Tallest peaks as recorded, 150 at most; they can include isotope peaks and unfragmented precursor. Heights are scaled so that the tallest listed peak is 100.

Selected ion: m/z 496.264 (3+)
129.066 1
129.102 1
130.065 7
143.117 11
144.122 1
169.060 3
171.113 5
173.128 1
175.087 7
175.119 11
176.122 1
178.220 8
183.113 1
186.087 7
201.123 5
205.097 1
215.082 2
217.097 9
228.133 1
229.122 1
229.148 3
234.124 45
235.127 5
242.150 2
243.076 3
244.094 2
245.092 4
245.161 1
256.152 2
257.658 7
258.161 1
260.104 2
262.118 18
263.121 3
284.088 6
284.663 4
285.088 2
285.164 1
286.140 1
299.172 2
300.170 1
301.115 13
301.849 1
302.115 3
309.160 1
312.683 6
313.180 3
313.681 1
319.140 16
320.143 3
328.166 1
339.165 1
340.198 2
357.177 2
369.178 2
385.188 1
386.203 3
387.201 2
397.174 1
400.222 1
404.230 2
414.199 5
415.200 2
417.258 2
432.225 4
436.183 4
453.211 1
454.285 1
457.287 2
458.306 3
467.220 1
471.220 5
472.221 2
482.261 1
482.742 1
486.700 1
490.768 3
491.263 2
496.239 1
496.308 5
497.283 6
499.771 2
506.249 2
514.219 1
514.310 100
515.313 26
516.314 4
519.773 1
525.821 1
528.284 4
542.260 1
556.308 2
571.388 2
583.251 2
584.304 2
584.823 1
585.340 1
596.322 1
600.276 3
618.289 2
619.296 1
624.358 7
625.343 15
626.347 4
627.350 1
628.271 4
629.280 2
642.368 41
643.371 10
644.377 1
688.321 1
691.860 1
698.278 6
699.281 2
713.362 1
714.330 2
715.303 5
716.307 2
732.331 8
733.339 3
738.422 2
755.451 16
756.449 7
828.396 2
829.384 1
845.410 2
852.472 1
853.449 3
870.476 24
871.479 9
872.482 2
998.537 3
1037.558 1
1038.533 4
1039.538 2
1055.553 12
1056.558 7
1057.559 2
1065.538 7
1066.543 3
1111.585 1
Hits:
#1 NFGIGQDIQPK[GG]R, confident, 99%
Modifications: a diglycine remnant of ubiquitin on K11
Molecular formula: C64H103N21O20
Monoisotopic mass: 1485.7688 Da
Explained intensity: 74%
Neutral mass: 1485.770 Da
Residues whose order the peaks leave open: N1-F2
Peak labels:
  143.117 internal-GI-CO
  144.122 internal-GI-CO isotope
  171.113 internal-GI
  175.119 y1
  176.122 y1 isotope
  186.087 internal-GQ
  205.097 internal-FG
  228.133 internal-GIG
  234.124 a2
  235.127 a2 isotope
  242.150 internal-IQ
  244.094 internal-QD
  245.092 b2-NH3
  257.658 y3++
  258.161 y3++ isotope
  262.118 b2
  263.121 b2 isotope
  299.172 internal-IGQ
  301.115 internal-GQD
  302.115 internal-GQD isotope
  319.140 b3
  320.143 b3 isotope
  340.198 internal-PK[GG]
  357.177 internal-QDI
  404.230 a4
  414.199 internal-IGQD
  415.200 internal-IGQD isotope
  417.258 y2
  432.225 b4
  490.768 y7-H2O++
  491.263 y7-NH3++
  499.771 y7++
  514.310 y3
  515.313 y3 isotope
  516.314 y3 2nd isotope
  519.773 y8-NH3++
  528.284 y8++
  584.823 y9++
  600.276 b6-NH3
  624.358 y4-H2O
  625.343 y4-NH3
  626.347 y4-NH3 isotope
  627.350 y4-NH3 2nd isotope
  642.368 y4
  643.371 y4 isotope
  644.377 y4 2nd isotope
  715.303 b7-NH3
  716.307 b7-NH3 isotope
  732.331 b7
  733.339 b7 isotope
  738.422 y5-NH3
  755.451 y5
  756.449 y5 isotope
  828.396 b8-NH3
  845.410 b8
  852.472 y6-H2O
  853.449 y6-NH3
  870.476 y6
  871.479 y6 isotope
  872.482 y6 2nd isotope
  998.537 y7
  1037.558 y8-H2O
  1038.533 y8-NH3
  1039.538 y8-NH3 isotope
  1055.553 y8
  1056.558 y8 isotope
  1057.559 y8 2nd isotope

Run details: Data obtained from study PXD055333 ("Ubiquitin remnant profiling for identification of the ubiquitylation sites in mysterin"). The specimen is from Homo sapiens. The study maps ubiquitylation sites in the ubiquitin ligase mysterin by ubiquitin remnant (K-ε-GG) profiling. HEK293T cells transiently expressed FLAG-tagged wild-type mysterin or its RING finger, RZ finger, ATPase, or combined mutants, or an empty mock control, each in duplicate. The sample was digested using trypsin. Spectra from Orbitrap Fusion Lumos, fragmentation method HCD.